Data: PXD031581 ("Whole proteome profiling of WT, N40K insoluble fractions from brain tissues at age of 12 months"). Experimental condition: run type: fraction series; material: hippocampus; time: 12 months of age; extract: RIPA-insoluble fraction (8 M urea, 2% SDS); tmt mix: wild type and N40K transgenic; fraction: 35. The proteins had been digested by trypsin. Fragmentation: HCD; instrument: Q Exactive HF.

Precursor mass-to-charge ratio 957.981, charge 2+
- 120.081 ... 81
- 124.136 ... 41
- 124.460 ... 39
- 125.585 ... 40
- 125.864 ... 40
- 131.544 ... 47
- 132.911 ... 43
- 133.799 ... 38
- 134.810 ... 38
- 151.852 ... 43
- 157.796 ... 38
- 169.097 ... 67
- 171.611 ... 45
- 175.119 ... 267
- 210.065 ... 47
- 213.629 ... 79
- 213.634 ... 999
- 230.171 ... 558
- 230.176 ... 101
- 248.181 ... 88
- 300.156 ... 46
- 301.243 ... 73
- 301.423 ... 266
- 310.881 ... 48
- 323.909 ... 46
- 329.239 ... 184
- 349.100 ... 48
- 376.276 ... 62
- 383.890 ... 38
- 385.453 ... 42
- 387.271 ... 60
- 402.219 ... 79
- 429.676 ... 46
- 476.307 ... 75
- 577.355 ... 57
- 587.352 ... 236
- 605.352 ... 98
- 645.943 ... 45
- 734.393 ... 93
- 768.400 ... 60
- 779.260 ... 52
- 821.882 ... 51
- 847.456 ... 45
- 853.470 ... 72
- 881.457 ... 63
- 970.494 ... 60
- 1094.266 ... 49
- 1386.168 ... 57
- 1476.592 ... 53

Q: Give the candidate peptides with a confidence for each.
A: [+229.1629]-VFEEFM[+15.9949]QGDAEVLR (0.99)

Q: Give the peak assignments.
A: tag ion = 230.171; y1 = 175.119; y5 = 587.352; b1 = 329.239; b3 = 605.352; b4 = 734.393; Imm-F = 120.081; b2 = 476.307; a1 = 301.243; a5 = 853.470; b5 = 881.457; y3 = 387.271; y9-CH4SO = 970.494; a3 = 577.355; int AEV = 300.156

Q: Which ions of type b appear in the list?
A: b1, b2, b3, b4 and b5.

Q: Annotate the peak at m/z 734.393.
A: The peak at m/z 734.393 is assigned to b4, which represents the first 4 residues (VFEE), charge 1+.

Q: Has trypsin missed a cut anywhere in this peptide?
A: No missed cleavages.